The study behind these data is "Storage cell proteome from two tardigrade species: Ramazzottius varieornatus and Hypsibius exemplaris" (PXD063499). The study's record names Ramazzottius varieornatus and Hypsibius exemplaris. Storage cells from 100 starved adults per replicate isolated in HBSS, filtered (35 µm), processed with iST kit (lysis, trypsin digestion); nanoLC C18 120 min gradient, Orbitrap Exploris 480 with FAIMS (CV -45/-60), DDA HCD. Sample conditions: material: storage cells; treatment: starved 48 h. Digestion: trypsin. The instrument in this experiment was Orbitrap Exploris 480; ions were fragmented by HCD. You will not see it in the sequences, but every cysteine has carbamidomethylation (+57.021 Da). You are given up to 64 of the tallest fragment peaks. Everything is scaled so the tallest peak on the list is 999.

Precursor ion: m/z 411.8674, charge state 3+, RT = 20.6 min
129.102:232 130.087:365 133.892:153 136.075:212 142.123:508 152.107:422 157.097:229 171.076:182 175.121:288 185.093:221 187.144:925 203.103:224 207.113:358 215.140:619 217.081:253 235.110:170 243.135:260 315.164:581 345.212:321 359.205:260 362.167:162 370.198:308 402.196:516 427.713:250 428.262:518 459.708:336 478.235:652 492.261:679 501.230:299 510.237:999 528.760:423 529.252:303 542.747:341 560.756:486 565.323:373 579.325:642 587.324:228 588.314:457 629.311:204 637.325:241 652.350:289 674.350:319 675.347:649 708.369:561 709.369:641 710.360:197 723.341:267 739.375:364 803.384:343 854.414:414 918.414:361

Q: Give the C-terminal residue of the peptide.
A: Arginine, R.

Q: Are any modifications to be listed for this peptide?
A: Yes. Modification(s): oxidation on M9.

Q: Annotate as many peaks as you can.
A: 175.121 [y1]; 492.261 [y4]; 629.311 [y5]; 315.164 [y5 2+]; 803.384 [y7]; 402.196 [y7 2+]; 918.414 [y8]; 459.708 [y8 2+]; 510.237 [y9 2+]; 560.756 [y10 2+]; 215.140 [b2]; 428.262 [y4-CH4SO]; 565.323 [y5-CH4SO]; 652.350 [y6-CH4SO]; 370.198 [y7-CH4SO 2+]; 854.414 [y8-CH4SO]; 427.713 [y8-CH4SO 2+]; 478.235 [y9-CH4SO 2+]; 501.230 [y9-H2O 2+]; 528.760 [y10-CH4SO 2+]; 187.144 [a2]

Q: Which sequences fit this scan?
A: LTTDSSHGM[+15.9949]IR (99%)

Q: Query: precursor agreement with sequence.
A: theoretical_mz=411.8679; error=-1.3 ppm.

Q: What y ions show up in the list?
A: y1, y4, y5, y7, y8, y9 and y10.

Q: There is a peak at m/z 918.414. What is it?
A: The signal at m/z 918.414 corresponds to y8, namely the last 8 residues (DSSHGMIR), charge 1+.

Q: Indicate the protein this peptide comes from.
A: Peptide-methionine (R)-S-oxide reductase (RvY_09782, A0A1D1VAK5, Ramazzottius varieornatus), residues 114 to 124.